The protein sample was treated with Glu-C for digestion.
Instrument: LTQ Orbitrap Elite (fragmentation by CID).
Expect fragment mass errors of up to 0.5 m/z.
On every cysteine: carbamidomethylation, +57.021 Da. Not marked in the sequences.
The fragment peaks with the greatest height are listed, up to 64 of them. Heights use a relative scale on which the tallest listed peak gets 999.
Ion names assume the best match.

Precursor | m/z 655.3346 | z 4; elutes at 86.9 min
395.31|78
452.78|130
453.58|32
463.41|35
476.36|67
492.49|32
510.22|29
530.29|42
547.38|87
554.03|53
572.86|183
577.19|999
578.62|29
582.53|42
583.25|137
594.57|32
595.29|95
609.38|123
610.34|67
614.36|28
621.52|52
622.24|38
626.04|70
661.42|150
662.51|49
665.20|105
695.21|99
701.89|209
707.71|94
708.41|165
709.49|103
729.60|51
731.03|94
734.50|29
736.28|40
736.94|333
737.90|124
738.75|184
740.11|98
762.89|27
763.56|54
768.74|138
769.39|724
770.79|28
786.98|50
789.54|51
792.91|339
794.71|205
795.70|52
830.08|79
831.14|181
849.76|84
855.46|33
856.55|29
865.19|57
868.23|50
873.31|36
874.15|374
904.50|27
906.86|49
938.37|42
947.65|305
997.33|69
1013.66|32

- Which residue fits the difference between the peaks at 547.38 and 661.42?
  Gap: 114.04 | Match: asparagine (N) | Residue mass: 114.04

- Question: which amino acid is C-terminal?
  E, glutamate.

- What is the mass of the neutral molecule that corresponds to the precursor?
  2617.309 Da, found by subtracting 1.00728 from the m/z and multiplying the difference by 4.

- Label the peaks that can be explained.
  476.36: y4, 547.38: y5 +A, 661.42: y6 +N, 789.54: y7 +K, 904.50: y8 +D, 452.78: y8 2+, 794.71: y14 2+, 830.08: y15 2+ +A, 707.71: y19 3+, 768.74: y21 3+ +PS, 831.14: y23 3+ +DA, 609.38: b6-H2O, 708.41: b7-H2O, 662.51: y6 iso1

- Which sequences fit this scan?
    QDAPSQVFSAISKQLNDKNATARE 0.99

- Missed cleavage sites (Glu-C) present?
  No.

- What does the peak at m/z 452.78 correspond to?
  Peak m/z 452.78 -> y8 2+: the last 8 residues (DKNATARE), charge 2+.